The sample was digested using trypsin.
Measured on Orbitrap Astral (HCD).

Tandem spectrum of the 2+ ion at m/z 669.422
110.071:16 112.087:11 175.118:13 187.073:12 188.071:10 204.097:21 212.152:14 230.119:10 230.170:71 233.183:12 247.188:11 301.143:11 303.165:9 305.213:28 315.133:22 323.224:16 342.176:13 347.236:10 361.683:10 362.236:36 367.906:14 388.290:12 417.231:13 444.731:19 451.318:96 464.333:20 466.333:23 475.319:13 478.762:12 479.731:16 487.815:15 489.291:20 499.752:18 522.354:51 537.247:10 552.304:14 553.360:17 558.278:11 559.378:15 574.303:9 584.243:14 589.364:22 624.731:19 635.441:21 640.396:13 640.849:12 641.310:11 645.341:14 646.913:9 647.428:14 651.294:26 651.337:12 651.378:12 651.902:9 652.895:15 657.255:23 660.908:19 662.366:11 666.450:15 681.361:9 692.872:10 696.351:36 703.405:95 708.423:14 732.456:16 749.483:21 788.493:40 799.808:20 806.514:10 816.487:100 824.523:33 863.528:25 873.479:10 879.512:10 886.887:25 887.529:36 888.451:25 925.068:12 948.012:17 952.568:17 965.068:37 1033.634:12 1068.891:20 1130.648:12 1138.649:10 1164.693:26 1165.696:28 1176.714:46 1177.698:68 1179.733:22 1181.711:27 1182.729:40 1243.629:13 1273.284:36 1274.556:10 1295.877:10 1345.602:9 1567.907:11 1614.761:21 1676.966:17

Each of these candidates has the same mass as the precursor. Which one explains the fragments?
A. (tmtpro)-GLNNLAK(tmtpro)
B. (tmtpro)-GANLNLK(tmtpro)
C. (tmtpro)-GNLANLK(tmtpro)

It is A, (tmtpro)-GLNNLAK(tmtpro). Matching the b and y ions to the spectrum gives 11 for A, 3 for B and 5 for C.

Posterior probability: 0.99
What each peak is:
816.487 → b5
451.318 → y1
703.405 → b4
522.354 → y2
788.493 → a5
362.236 → b1
887.529 → b6
305.213 → cleaved tag
863.528 → y5
589.364 → b3
635.441 → y3
749.483 → y4
660.908 → precursor-NH3²⁺
732.456 → y4-NH3
342.176 → internal LNN
475.319 → b2